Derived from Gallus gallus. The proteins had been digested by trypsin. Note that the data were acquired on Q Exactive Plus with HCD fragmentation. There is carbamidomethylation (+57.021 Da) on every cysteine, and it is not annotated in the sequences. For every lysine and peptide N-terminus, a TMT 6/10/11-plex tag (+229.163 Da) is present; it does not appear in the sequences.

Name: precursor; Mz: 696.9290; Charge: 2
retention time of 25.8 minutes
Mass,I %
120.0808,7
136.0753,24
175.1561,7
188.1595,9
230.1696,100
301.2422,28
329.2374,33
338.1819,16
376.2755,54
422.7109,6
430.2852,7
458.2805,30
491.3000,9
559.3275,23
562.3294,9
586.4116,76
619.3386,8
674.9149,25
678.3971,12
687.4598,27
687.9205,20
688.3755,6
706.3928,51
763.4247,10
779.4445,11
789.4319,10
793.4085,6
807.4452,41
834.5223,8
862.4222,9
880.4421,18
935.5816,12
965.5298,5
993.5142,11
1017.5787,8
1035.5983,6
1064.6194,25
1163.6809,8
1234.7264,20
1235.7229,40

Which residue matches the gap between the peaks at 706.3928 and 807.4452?
Here the gap is 101.0524, a match for threonine (T) with its residue mass of 101.0477.

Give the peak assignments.
376.2755 -> y1+, 586.4116 -> y3+, 687.4598 -> y4+, 834.5223 -> y5+, 935.5816 -> y6+, 1064.6194 -> y7+, 329.2374 -> b1+, 458.2805 -> b2+, 559.3275 -> b3+, 706.3928 -> b4+, 807.4452 -> b5+, 1017.5787 -> b7+, 789.4319 -> b5-H2O+, 301.2422 -> a1+, 430.2852 -> a2+, 678.3971 -> a4+, 779.4445 -> a5+, 687.9205 -> precursor-H2O++, 120.0808 -> Imm-F, 230.1696 -> cleaved tag

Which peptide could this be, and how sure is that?
1. VETFTPLK - 0.99

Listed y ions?
y1, y3, y4, y5, y6 and y7.

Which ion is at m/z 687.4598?
The peak at m/z 687.4598 belongs to y4+, i.e. the last 4 residues (TPLK), charge 1+.

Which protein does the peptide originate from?
Zinc finger C3HC-type containing 1 (ZC3HC1, A0A8V0XQU1), residues 74 to 81.

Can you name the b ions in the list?
b1, b2, b3, b4, b5 and b7.